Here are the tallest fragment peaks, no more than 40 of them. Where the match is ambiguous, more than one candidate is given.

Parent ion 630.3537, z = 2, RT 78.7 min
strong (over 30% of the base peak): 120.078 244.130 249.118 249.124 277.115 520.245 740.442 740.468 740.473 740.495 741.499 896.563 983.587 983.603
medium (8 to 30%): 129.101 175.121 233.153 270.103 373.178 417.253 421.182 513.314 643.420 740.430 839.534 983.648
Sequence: FESGVPLLLER
Confidence in the match: 99%
Lower-ranked matches: none in contention
Error: +0.6 ppm
Matched intensity: 61%
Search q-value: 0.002
Protein's organism: Chlamydomonas reinhardtii
Specificity: one end was not made by the enzyme
Order not fixed by the main ion series: F1-E2, L9-E10
Fragment ions: [(175.121, "y1"), (417.253, "y3"), (643.420, "y5"), (740.468, "y6"), (839.534, "y7"), (896.563, "y8"), (983.587, "y9"), (277.115, "b2"), (421.182, "b4"), (520.245, "b5"), (513.314, "y4-17"), (249.124, "a2"), (244.130, "internal SGV"), (373.178, "internal ESGV"), (120.078, "imm F")]

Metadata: Species sampled: Chlamydomonas reinhardtii. Proteolytic enzyme: trypsin. MS used: TripleTOF 5600.